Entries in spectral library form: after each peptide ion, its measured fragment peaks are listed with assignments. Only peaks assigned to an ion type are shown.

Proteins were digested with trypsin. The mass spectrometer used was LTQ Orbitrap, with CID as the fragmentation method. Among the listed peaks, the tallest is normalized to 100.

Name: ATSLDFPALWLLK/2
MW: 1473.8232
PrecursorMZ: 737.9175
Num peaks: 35
242.113 2 b3-H2O
260.196 2 y2
298.139 1 internal-SLD-H2O
316.149 3 internal-SLD
345.213 1 a4
355.197 7 b4-H2O
373.207 2 b4
373.280 19 y3
463.218 2 internal-SLDF
470.224 9 b5-H2O
488.234 14 b5
494.303 3 y8++
559.359 35 y4
607.308 2 a6
617.291 24 b6-H2O
635.302 24 b6
642.869 34 y11-H2O++
651.874 23 y11++
672.443 4 y5
702.399 2 y12++
728.911 17 parent-H2O++
803.392 1 b8
840.531 100 y7
898.464 6 b9-H2O
916.474 13 b9
987.598 67 y8
1084.543 8 b10-H2O
1102.553 16 b10
1102.625 71 y9
1197.625 3 b11-H2O
1215.635 6 b11
1215.708 8 y10
1302.740 9 y11
1310.706 7 b12-H2O
1328.718 8 b12
Est. probability: 0.99